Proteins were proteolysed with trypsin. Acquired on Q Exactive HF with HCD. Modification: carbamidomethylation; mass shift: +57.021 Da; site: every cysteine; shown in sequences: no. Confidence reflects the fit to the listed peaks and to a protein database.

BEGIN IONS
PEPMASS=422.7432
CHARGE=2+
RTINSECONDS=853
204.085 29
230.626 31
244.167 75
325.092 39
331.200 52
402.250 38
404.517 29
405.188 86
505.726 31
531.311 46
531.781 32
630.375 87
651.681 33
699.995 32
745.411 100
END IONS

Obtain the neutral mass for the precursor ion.
Result 843.472 Da; calc: (m/z − 1.00728) × 2.

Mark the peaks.
244.167 = y2 | 331.200 = y3 | 531.311 = y4 | 630.375 = y5 | 745.411 = y6

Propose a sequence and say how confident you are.
#1 VDVK(lac)SPK (strong)

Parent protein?
Neuroblast differentiation-associated protein AHNAK (AHNAK, Q09666), residues 5073 to 5079.